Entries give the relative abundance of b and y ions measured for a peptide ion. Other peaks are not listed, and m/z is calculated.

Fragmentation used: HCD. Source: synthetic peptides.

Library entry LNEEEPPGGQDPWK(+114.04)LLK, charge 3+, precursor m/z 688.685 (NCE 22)
{147.11, 40} y1,
{228.13, 180} b2,
{260.20, 30} y2,
{357.18, 70} b3,
{449.78, 90} y6++,
{486.22, 40} b4,
{507.29, 30} y7++,
{571.32, 60} y8++,
{615.26, 100} b5,
{615.42, 10} y4,
{676.87, 90} y11++,
{712.31, 20} b6,
{725.40, 1000} y12++,
{789.92, 150} y13++,
{854.44, 140} y14++,
{898.55, 90} y6,
{918.96, 370} y15++,
{959.47, 20} b16++,
{975.98, 140} y16++,
{1013.58, 50} y7,
{1051.47, 20} b10,
{1141.64, 150} y8,
{1166.50, 20} b11,
{1352.73, 20} y11,
{1449.78, 10} y12

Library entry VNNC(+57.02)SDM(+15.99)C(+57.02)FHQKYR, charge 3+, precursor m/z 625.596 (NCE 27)
{175.12, 30} y1,
{214.12, 250} b2,
{328.16, 70} b3,
{338.18, 30} y2,
{439.74, 20} y6++,
{466.28, 10} y3,
{488.19, 30} b4,
{519.75, 30} y7++,
{575.22, 30} b5,
{650.78, 130} y9++,
{694.30, 470} y10++,
{731.39, 40} y5,
{774.31, 400} y11++,
{831.33, 1000} y12++,
{888.36, 430} y13++

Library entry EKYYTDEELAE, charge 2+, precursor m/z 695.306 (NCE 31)
{148.06, 940} y1,
{219.10, 1000} y2,
{258.14, 90} b2,
{332.18, 70} y3,
{421.21, 120} b3,
{461.22, 10} y4,
{529.72, 80} b8++,
{584.27, 110} b4,
{685.32, 30} b5,
{800.35, 80} b6,
{929.39, 110} b7,
{1058.43, 530} b8,
{1171.52, 220} b9,
{1242.55, 80} b10

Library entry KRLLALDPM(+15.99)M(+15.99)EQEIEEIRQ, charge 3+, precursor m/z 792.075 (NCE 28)
{147.08, 90} y1,
{303.18, 150} y2,
{405.76, 60} b7++,
{416.26, 120} y3,
{511.37, 40} b4,
{527.81, 80} b9++,
{545.30, 120} y4,
{601.33, 30} b10++,
{660.81, 30} y10++,
{665.85, 70} b11++,
{674.35, 290} y5,
{695.49, 130} b6,
{729.88, 80} b12++,
{782.85, 470} y12++,
{787.43, 250} y6,
{794.40, 70} b13++,
{810.52, 1000} b7,
{850.94, 40} b14++,
{916.47, 210} y7,
{1044.53, 160} y8,
{1045.51, 60} y17++,
{1173.57, 70} y9

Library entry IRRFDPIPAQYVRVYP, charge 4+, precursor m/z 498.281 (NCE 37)
{116.07, 210} y1,
{213.65, 10} b3++,
{279.13, 20} y2,
{344.70, 1000} b5++,
{393.22, 90} b6++,
{449.77, 360} b7++,
{498.29, 60} b8++,
{533.81, 140} b9++,
{534.30, 100} y4,
{538.31, 100} b13+++,
{571.33, 10} b14+++,
{597.84, 80} b10++,
{633.37, 90} y5,
{679.37, 20} b11++,
{688.39, 60} b5,
{796.44, 150} y6,
{924.49, 20} y7

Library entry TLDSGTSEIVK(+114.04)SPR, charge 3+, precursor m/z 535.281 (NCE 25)
{215.14, 350} b2,
{272.17, 110} y2,
{301.17, 40} y4++,
{330.17, 100} b3,
{350.71, 100} y5++,
{359.20, 360} y3,
{407.25, 50} y6++,
{417.20, 20} b4,
{515.29, 30} y8++,
{565.81, 30} y9++,
{575.27, 30} b6,
{594.32, 110} y10++,
{601.34, 420} y4,
{623.32, 20} b11++,
{637.84, 140} y11++,
{662.30, 30} b7,
{695.35, 1000} y12++,
{700.41, 430} y5,
{751.89, 80} y13++,
{791.34, 90} b8,
{813.49, 200} y6,
{904.43, 60} b9,
{942.54, 110} y7,
{1003.49, 20} b10,
{1029.57, 140} y8,
{1130.62, 20} y9

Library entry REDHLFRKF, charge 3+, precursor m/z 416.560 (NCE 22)
{166.09, 155} y1,
{269.62, 804} b4++,
{286.15, 93} b2,
{294.18, 41} y2,
{299.18, 21} y4++,
{326.16, 361} b5++,
{355.72, 598} y5++,
{399.70, 31} b6++,
{401.18, 701} b3,
{424.25, 1000} y6++,
{450.28, 82} y3,
{477.75, 72} b7++,
{481.76, 124} y7++,
{538.24, 959} b4,
{541.80, 165} b8++,
{597.35, 979} y4,
{651.32, 10} b5,
{710.43, 330} y5

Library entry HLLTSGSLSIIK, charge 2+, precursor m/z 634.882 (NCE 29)
{147.11, 160} y1,
{251.15, 920} b2,
{260.20, 130} y2,
{364.23, 160} b3,
{460.31, 40} y4,
{696.37, 40} b7,
{717.45, 40} y7,
{804.48, 50} y8,
{809.45, 40} b8,
{896.48, 120} b9,
{905.53, 390} y9,
{1009.57, 120} b10,
{1018.61, 1000} y10,
{1122.65, 50} b11,
{1131.70, 230} y11

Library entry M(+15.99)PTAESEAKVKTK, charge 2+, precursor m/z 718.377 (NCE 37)
{147.11, 301} y1,
{245.10, 952} b2,
{248.16, 1000} y2,
{346.14, 253} b3,
{376.26, 603} y3,
{475.32, 410} y4,
{596.33, 181} y11++,
{603.42, 229} y5,
{644.86, 205} y12++,
{674.46, 482} y6,
{803.50, 157} y7,
{890.53, 530} y8,
{1019.57, 385} y9,
{1090.61, 506} y10,
{1191.66, 482} y11,
{1288.71, 181} y12

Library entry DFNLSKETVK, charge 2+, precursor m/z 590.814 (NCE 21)
{147.11, 320} y1,
{263.10, 210} b2,
{347.23, 140} y3,
{377.15, 380} b3,
{459.77, 470} y8++,
{476.27, 140} y4,
{490.23, 140} b4,
{533.30, 1000} y9++,
{577.26, 110} b5,
{604.37, 60} y5,
{691.40, 730} y6,
{804.48, 300} y7,
{834.40, 130} b7,
{918.53, 240} y8,
{935.45, 50} b8,
{1034.52, 230} b9

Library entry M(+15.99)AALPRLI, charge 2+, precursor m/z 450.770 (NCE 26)
{132.10, 30} y1,
{219.08, 480} b2,
{245.19, 10} y2,
{249.67, 40} y4++,
{290.12, 380} b3,
{306.22, 10} y5++,
{328.68, 20} b6++,
{385.22, 30} b7++,
{401.29, 30} y3,
{403.20, 70} b4,
{498.34, 1000} y4,
{611.42, 500} y5,
{682.46, 830} y6,
{753.50, 220} y7,
{769.44, 20} b7